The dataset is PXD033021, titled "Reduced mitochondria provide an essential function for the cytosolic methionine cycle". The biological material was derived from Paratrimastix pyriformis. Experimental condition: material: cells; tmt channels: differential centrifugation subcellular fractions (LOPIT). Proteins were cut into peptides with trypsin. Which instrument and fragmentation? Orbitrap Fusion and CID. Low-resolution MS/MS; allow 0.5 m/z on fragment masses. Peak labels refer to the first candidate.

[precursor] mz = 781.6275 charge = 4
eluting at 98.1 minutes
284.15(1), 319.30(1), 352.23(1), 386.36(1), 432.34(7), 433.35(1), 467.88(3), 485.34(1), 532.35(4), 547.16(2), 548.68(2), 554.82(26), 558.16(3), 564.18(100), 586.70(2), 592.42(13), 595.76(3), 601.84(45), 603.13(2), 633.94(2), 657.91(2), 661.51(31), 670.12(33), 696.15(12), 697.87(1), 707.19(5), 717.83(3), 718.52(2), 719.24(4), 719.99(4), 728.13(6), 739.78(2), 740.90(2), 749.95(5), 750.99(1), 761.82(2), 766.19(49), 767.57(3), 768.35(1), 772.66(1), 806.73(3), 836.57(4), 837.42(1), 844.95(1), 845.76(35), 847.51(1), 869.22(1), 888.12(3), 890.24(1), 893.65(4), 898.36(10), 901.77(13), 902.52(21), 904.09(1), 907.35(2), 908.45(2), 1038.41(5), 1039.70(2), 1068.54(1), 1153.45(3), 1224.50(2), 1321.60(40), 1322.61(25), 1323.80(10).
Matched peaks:
y4+	432.34
y6+ +C(cam)D	707.19
y8+ +EA	907.35
y9+ +M	1038.41
y10+ +D	1153.45
y12+ +PA	1321.60
y12++	661.51
y13++ +I	717.83
b7++	467.88
b8++ +E	532.35
b10++ +C(cam)D	670.12
b13++ +VDH	845.76
b13+++	564.18
b14++ +I	901.77
b14+++	601.84
b17+++ +PAD	696.15
b22+++	898.36
b13-H2O++	836.57
y4+ iso1	433.35
y12+ iso1	1322.61
Peptide: (tmt)-RVPGPVVEC(cam)DVDHIPADMEAC(cam)DIGSR - 99%
Formula: C127[13C]4H212N37[15N]O44S3; Theoretical neutral mass: 3122.4786 Da; Cleavages seen: 10 of 25; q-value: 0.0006; Species: Paratrimastix pyriformis; Observed mass: 3122.481 Da; Order not fixed by the main ion series: R1-V7, C9-D10, V11-H13, P15-A16, E19-A20, C21-D22, I23-R26